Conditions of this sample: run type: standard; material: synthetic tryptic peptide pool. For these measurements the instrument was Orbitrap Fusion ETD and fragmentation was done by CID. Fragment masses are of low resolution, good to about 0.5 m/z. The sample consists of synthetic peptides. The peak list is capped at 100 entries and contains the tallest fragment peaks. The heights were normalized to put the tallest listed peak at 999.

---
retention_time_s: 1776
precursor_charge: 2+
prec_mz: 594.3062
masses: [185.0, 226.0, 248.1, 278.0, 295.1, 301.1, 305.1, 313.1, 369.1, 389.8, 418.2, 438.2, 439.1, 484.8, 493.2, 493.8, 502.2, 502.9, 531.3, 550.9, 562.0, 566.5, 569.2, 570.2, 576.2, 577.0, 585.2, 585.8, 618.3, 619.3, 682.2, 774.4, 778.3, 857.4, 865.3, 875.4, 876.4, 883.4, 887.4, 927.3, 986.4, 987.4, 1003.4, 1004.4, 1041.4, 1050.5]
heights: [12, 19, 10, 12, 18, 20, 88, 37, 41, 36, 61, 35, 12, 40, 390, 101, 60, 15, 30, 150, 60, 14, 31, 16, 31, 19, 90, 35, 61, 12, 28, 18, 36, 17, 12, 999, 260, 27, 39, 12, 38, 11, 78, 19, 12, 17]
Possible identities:
1) SPQPC[Carbamidomethyl]SLLGTK (confidence 99%)
Molecular formula: C50H86N14O17S; Observed mass: 1186.598 Da
Annotated peaks: y2 at 248.1; y3 at 305.1; b3 at 313.1; y7++ at 389.8; y4 at 418.2; y8++ at 438.2; y9-H2O++ at 493.2; y9++ at 502.2; y5 at 531.3; y10++ at 550.9; parent-H2O++ at 585.2; y6 at 618.3; y6 M+1 at 619.3; y7 at 778.3; y8 at 875.4; y8 M+1 at 876.4; b8 at 883.4; y9-NH3 at 986.4; y9-NH3 M+1 at 987.4; y9 at 1003.4; y9 M+1 at 1004.4; b10 at 1041.4